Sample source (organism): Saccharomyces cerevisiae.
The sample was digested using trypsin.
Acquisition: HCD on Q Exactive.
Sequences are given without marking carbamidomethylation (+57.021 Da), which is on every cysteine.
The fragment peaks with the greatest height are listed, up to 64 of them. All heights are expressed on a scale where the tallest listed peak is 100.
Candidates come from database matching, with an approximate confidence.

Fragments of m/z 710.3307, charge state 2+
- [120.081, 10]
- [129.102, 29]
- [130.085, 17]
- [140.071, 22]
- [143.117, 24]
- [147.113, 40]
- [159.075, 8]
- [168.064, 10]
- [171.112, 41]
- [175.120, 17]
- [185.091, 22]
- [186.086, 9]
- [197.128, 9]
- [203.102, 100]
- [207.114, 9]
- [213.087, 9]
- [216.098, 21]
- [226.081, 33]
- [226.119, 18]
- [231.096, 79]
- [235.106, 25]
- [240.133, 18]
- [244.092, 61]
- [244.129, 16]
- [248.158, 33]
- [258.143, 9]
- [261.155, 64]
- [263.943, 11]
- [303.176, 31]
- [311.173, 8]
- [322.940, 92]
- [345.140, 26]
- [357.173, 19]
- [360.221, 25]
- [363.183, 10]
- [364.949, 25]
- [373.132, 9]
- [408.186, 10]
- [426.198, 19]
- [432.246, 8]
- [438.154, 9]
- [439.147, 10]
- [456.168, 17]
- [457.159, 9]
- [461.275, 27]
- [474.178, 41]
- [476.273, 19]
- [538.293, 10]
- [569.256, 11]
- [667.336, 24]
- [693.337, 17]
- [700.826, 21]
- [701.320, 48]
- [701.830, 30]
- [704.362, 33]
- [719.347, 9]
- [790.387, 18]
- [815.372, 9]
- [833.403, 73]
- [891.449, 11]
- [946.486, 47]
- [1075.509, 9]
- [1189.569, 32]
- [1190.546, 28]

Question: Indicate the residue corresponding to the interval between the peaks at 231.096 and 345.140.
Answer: Gap of 114.044 observed, consistent with residue mass 114.043 for asparagine (N).

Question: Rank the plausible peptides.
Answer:
1. TENEIENETVNK (confidence 99%)

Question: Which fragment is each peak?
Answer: 147.113 -> y1, 261.155 -> y2, 360.221 -> y3, 461.275 -> y4, 704.362 -> y6, 833.403 -> y7, 946.486 -> y8, 1075.509 -> y9, 1189.569 -> y10, 231.096 -> b2, 345.140 -> b3, 474.178 -> b4, 129.102 -> y1-H2O, 130.085 -> y1-NH3, 244.129 -> y2-NH3, 213.087 -> b2-H2O, 456.168 -> b4-H2O, 457.159 -> b4-NH3, 569.256 -> b5-H2O, 203.102 -> a2, 701.320 -> precursor-H2O^2+, 701.830 -> precursor-NH3^2+, 216.098 -> int(EN-CO), 226.081 -> int(EN-H2O), 244.092 -> int(EN), 373.132 -> int(ENE)

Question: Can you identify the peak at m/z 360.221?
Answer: m/z: 360.221 | Ion: y3 | Description: the last 3 residues (VNK), charge 1+

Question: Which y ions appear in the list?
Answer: y1, y2, y3, y4, y6, y7, y8, y9 and y10.

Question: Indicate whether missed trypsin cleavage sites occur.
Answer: The peptide contains none.